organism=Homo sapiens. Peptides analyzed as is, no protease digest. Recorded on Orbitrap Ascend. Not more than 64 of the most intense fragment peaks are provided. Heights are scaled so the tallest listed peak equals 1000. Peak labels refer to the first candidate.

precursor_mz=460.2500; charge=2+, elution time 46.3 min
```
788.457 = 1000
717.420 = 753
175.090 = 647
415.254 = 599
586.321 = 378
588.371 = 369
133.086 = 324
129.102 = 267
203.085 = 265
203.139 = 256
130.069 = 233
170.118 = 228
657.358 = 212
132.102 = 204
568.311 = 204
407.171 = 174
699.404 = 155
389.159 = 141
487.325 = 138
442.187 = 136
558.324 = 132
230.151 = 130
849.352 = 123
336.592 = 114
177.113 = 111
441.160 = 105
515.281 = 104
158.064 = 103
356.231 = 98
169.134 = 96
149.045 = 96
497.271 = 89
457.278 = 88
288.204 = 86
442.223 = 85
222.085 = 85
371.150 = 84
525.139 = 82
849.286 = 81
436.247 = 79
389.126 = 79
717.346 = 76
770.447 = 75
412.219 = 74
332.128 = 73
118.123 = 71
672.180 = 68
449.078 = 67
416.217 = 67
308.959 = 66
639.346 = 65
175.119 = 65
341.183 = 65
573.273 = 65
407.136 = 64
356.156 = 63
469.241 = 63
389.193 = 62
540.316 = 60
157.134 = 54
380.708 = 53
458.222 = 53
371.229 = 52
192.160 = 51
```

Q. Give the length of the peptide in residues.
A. Length: 9 residues.

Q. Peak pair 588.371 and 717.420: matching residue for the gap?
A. The gap equals 129.049 and corresponds to glutamate (E), which has a residue mass of 129.043.

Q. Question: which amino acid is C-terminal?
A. Leucine or isoleucine [L/I].

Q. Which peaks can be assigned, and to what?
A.
y1 +L: 132.102
y2 +A: 203.139
y5 +KGV: 487.325
y6 +T: 588.371
y7 +E: 717.420
y8 +A: 788.457
b2 +MA: 203.085
b3 +E: 332.128
y7-H2O: 699.404
y8-H2O: 770.447
a2: 175.090
int KGVA: 356.231
int ETKG: 416.217

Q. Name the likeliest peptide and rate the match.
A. MAETKGVAL [high, 99%]

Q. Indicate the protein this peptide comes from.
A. Argininosuccinate lyase (ASL, P04424), residues 397 to 405.

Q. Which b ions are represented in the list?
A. b2 and b3.

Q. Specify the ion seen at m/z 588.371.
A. m/z 588.371 is y6: the last 6 residues (TKGVAL), charge 1+.

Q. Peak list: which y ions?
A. y1, y2, y5, y6, y7 and y8.